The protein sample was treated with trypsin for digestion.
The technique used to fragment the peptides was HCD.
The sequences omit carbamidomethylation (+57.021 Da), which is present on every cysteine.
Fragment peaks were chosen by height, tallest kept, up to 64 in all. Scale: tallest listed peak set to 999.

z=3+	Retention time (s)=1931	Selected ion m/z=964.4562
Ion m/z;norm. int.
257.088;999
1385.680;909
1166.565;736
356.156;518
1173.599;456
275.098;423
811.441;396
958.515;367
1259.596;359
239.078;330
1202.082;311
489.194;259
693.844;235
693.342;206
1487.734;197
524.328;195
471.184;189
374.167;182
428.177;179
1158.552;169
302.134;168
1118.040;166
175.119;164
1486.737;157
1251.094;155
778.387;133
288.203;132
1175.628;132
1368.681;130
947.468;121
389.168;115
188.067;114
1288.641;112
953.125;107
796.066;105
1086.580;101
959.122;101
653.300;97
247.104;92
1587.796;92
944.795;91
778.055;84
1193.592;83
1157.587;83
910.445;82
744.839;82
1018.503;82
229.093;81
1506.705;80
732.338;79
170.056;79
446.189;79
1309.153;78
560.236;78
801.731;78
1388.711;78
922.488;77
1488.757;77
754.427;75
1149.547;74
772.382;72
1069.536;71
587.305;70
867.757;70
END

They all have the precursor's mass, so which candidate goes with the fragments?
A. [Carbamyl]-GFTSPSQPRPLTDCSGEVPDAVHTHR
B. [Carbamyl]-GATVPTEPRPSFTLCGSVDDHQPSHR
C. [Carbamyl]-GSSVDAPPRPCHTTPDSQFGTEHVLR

Answer C: [Carbamyl]-GSSVDAPPRPCHTTPDSQFGTEHVLR. Matched b and y fragment ions: 1 for A, 1 for B and 26 for C.

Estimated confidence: 99%
Ions assigned: y1 175.12 | y2 288.20 | y4 524.33 | y6 754.43 | y7 811.44 | y8 958.52 | y9 1086.58 | y10 1173.60 | y10^2+ 587.31 | y11 1288.64 | y12 1385.68 | y12^2+ 693.34 | y13 1486.74 | y14 1587.80 | y19^2+ 1118.04 | y20^2+ 1166.57 | y21^2+ 1202.08 | y22^2+ 1259.60 | y23^2+ 1309.15 | b2 188.07 | b3 275.10 | b4 374.17 | b5 489.19 | b6 560.24 | b9 910.45 | b14 1506.71 | y9-NH3 1069.54 | y12-NH3 1368.68 | y21-NH3^2+ 1193.59 | y22-NH3^2+ 1251.09 | b2-H2O 170.06 | b3-H2O 257.09 | b4-H2O 356.16 | b5-H2O 471.18 | b14-H2O^2+ 744.84 | a3 247.10 | internal SVD 302.13 | internal SSVD 389.17 | internal PDSQ 428.18 | y12^2+ 13C 693.84 | y13 13C 1487.73